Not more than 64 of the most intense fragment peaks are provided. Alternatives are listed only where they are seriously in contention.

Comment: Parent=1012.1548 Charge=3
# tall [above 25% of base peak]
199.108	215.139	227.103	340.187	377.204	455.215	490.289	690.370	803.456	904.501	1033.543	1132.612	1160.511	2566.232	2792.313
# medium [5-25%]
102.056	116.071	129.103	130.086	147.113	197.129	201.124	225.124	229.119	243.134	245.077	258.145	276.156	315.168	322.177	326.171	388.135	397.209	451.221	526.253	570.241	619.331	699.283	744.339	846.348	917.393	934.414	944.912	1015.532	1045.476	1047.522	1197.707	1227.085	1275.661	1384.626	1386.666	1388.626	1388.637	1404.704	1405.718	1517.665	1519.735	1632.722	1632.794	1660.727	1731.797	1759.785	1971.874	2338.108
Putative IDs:
- ELPELDDEFAKDIDEE[+14.0157]VETLAELTEK - 85%
PTMs: methylation on E16
Precursor error: -0.5 ppm
Explained intensity: 79%
Cleavages seen: 19 of 25
Protein: Trigger factor (tig, P80698)
Position in protein: 246-271
Measured neutral mass: 3033.443 Da
What each peak is:
215.139 a2+
1033.543 y9+
227.103 int PE
2792.313 y24+
690.370 y6+
904.501 y8+
1132.612 y10+
377.204 y3+
455.215 int PELD
199.108 int PE-CO
340.187 b3+
803.456 y7+
490.289 y4+
2566.232 y22+
243.134 b2+
129.103 y1-H2O+
619.331 y5+
570.241 int PELDD
1519.735 y13+
1275.661 y11+
699.283 int PELDDE
147.113 y1+
276.156 y2+
225.124 b2-H2O+
388.135 int DEE[+14.0157]
245.077 int DE
2338.108 y20+
229.119 int LD
258.145 y2-H2O+
1015.532 y9-H2O+
1759.785 b15+
201.124 int LD-CO
102.056 a1+
1405.718 y12+ 13C
1404.704 y12+
451.221 b4-H2O+
130.086 y1-NH3+
1227.085 y21++
322.177 b3-H2O+
1731.797 a15+
315.168 int AKD
1047.522 y18++
1384.626 b12-H2O+

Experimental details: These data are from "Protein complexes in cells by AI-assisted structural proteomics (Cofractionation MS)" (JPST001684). The sample is from Bacillus subtilis subsp. subtilis str. 168. Sample conditions: strain: 168. Proteins were proteolysed with trypsin. Instrument: Q Exactive.